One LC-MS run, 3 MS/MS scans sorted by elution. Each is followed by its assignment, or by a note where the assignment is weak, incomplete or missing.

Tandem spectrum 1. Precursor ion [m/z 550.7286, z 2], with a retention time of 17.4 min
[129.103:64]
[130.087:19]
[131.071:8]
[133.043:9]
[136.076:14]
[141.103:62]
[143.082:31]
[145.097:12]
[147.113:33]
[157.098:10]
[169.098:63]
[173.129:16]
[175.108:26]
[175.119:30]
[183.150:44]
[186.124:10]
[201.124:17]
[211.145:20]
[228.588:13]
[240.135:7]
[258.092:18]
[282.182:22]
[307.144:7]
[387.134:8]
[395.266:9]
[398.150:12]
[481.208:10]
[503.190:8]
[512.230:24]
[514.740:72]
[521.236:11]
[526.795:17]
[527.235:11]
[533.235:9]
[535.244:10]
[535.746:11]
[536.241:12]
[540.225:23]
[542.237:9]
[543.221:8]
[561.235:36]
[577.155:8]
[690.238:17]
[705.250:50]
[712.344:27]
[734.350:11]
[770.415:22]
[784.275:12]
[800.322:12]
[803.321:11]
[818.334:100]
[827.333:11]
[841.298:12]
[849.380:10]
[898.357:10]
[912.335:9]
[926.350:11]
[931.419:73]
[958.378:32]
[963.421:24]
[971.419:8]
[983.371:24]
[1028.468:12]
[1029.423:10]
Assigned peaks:
mz,ion
175.108,y2 +GV
561.235,y5 +PC(cam)E
827.333,y7 +EH
958.378,y8 +M
1029.423,y9 +A
143.082,b2 +AA
540.225,b5 +MEH
926.350,b8 +PC(cam)E
983.371,b9 +G
157.098,y2-H2O
543.221,y5-H2O
512.230,a5
898.357,a8
133.043,imm(C(cam))
Leading candidate: AAMEHPC(cam)EGV
How sure: 0.99
Precursor mass error: -0.0 ppm; Cleavages seen: 6 of 9; Protein: Centrosomal protein of 68 kDa (CEP68, Q76N32); Position in protein: 748-757; Neutral mass: 1099.443 Da; Termini: one end was not made by the enzyme; Order not fixed by the main ion series: E4-H5, P6-E8

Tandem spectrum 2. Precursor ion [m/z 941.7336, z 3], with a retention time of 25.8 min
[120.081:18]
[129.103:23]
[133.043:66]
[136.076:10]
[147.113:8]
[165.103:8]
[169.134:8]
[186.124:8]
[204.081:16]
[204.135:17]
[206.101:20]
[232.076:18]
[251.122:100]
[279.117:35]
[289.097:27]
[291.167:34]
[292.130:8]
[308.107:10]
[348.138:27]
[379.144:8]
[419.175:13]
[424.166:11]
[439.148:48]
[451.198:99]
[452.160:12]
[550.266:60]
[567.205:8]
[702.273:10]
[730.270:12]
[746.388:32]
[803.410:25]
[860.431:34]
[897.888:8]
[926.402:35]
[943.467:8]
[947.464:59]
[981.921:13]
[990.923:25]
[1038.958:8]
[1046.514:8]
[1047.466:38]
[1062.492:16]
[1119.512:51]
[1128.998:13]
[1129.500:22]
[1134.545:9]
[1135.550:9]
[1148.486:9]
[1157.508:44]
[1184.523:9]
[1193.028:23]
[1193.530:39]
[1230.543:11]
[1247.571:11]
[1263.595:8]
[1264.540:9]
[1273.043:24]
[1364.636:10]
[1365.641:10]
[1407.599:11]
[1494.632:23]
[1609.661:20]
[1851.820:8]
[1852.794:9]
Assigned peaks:
mz,ion
147.113,y1 +K
204.135,y2 +G
291.167,y3 +S
451.198,y4 +C(cam)
550.266,y5 +V
746.388,y7 +PV
803.410,y8 +G
860.431,y9 +G
947.464,y10 +S
1062.492,y11 +D
1119.512,y12 +G
1247.571,y13 +Q
1407.599,y14 +C(cam)
1494.632,y15 +S
1609.661,y16 +D
897.888,y18²⁺ +GK
926.402,y19²⁺ +G
990.923,y20²⁺ +E
1047.466,y21²⁺ +L
1128.998,y22²⁺ +Y
1157.508,y23²⁺ +G
1193.028,y24²⁺ +A
1273.043,y25²⁺ +C(cam)
279.117,b2 +MF
439.148,b3 +C(cam)
567.205,b5 +AG
730.270,b6 +Y
129.103,y1-H2O
186.124,y2-H2O
1230.543,y13-NH3
981.921,y20-H2O²⁺
1038.958,y21-NH3²⁺
1184.523,y24-NH3²⁺
1264.540,y25-NH3²⁺
251.122,a2
702.273,a6
204.081,internal C(cam)A-CO
232.076,internal C(cam)A
289.097,internal C(cam)Q
292.130,internal AGY
308.107,internal FC(cam)
379.144,internal FC(cam)A
452.160,internal C(cam)AGY
120.081,imm(F)
133.043,imm(C(cam))
136.076,imm(Y)
1129.500,y22²⁺ iso1
1193.530,y24²⁺ iso1
Leading candidate: MFC(cam)AGYLEGGKDSC(cam)QGDSGGPVVC(cam)SGK
How sure: 0.99
Precursor mass error: +0.8 ppm; Cleavages seen: 23 of 26; Protein: Serine protease 1 (PRSS1, P00760); Position in protein: 183-209; Neutral mass: 2822.179 Da; Termini: one end was not made by the enzyme; Order not fixed by the main ion series: M1-F2, G10-K11, P21-V22

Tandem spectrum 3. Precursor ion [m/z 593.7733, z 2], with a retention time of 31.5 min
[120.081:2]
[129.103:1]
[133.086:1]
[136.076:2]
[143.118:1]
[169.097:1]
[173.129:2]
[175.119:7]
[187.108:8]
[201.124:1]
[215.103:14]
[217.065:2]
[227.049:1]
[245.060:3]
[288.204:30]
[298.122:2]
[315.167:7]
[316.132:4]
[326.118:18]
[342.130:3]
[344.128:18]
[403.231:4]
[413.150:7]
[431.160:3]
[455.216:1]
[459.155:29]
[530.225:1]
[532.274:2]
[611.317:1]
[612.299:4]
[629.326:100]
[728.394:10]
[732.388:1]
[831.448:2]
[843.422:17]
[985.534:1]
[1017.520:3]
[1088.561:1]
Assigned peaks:
mz,ion
175.119,y1 +R
288.204,y2 +L
403.231,y3 +D
532.274,y4 +E
629.326,y5 +P
315.167,y5²⁺
728.394,y6 +V
843.422,y7 +D
245.060,b2 +C(pyrocam)T
344.128,b3 +V
459.155,b4 +D
611.317,y5-H2O
612.299,y5-NH3
227.049,b2-H2O
326.118,b3-H2O
217.065,a2
316.132,a3
431.160,a4
173.129,internal TV-CO
187.108,internal VD-CO
201.124,internal TV
215.103,internal VD
342.130,internal PED
455.216,internal PEDL
Leading candidate: C(pyrocam)TVDVPEDLR
How sure: 0.75
Neutral mass: 1185.532 Da

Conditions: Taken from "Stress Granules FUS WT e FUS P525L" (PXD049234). organism=Homo sapiens. The study characterises the protein content of stress granules in a neural human cell model carrying wild-type FUS or the ALS-linked FUS P525L mutant. Stress granules induced by arsenite were immunoprecipitated through GFP-tagged G3BP1, with beads-only controls, in triplicate. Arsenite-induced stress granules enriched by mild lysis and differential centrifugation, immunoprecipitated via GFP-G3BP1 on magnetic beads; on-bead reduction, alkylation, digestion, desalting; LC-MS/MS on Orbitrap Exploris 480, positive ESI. Conditions of this sample: material: stress granule immunoprecipitate; genotype: FUS wild type; treatment: anti-GFP pull-down (GFP-G3BP1); stress: sodium arsenite 0.5 mM. The protease used was trypsin. Acquisition details: instrument Orbitrap Exploris 480, fragmentation HCD.